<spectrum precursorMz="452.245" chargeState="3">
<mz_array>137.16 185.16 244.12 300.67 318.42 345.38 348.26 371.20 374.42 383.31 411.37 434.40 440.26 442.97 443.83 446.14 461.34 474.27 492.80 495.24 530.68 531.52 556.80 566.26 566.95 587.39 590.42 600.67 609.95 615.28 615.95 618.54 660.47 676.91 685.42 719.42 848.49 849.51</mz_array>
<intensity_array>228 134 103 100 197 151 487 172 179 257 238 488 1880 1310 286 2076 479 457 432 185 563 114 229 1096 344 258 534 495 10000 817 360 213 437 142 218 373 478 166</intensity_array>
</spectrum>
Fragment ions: 185.16 y1, 348.26 y2, 461.34 y3, 590.42 y4, 719.42 y5, 848.49 y6, 492.80 y7^2, 566.26 y8^2, 609.95 y9^2, 383.31 b6^2, 849.51 y6 M+1
Proposed sequence: K(+8.01)SFK(+8.01)EEEIYR(+10.01) (very high)
PTMs: a heavy SILAC label on K1, a heavy SILAC label on K4 and a heavy SILAC label on R10 | Theoretical neutral mass: 1353.7139 Da | Matched intensity: 54% | Cleavages seen: 9 of 9 | Protein match: Glucose-6-phosphate 1-dehydrogenase (zwf, A0A0H3KGM7) | Organism: Staphylococcus aureus | Residues the ladder does not order: none

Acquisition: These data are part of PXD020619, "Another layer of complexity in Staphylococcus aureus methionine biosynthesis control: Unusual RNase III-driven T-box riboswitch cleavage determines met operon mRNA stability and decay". Sample organism: Staphylococcus aureus subsp. aureus str. Newman. The sample: strain: Newman; material: cells; medium: chemically defined medium without methionine; treatment: methionine addition after methionine deprivation; dose: 10 mM methionine. Cleaved with trypsin. Fragment tolerance: 0.5 m/z.